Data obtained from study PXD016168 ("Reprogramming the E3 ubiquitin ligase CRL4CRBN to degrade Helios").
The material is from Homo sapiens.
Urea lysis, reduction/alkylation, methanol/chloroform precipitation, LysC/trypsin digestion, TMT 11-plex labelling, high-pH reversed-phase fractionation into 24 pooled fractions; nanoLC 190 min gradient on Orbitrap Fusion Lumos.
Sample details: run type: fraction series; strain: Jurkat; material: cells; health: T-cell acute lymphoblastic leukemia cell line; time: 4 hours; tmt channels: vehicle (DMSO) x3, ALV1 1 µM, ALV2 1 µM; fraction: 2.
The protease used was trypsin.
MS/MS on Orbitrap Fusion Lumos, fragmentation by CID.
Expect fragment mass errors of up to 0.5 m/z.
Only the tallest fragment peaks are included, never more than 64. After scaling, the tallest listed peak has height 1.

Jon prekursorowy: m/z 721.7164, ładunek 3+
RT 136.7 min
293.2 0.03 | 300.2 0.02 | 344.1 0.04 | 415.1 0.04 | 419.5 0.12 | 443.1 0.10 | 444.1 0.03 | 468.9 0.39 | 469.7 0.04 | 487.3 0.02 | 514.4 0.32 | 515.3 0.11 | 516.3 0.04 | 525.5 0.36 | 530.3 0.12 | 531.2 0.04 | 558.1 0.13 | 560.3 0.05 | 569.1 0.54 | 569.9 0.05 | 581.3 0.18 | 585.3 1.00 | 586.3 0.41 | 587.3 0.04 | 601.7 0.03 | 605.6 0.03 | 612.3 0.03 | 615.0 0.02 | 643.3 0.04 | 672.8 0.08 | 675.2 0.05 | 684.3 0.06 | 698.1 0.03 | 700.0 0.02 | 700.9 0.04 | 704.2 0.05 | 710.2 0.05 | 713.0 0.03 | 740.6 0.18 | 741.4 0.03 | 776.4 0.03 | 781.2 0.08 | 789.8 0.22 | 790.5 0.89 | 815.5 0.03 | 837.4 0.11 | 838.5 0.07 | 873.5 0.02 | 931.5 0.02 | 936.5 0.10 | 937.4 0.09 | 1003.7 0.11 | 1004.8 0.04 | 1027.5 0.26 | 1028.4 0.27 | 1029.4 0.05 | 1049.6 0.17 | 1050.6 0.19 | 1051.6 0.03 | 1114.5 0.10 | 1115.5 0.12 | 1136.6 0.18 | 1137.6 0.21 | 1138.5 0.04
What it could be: {"[+229.1629]-GIDPPQVLSPDMVPPSER": "firm"}
Chemical formula: C92[13C]4H156N23[15N]O30S
Monoisotopic mass: 2162.1244 Da
Precursor error: +1.4 ppm
Intensity explained: 55%
Bonds covered: 7 of 17
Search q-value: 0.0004
Organism: Homo sapiens
Measured neutral mass: 2162.127 Da
Fragment ions: 585.3 is y5, 293.2 is y5 2+, 684.3 is y6, 1027.5 is y9, 514.4 is y9 2+, 1114.5 is y10, 558.1 is y10 2+, 776.4 is y14 2+, 612.3 is b4, 837.4 is b6, 936.5 is b7, 468.9 is b7 2+, 1049.6 is b8, 525.5 is b8 2+, 1136.6 is b9, 569.1 is b9 2+, 740.6 is b12 2+, 789.8 is b13 2+, 487.3 is a3, 586.3 is y5 M+1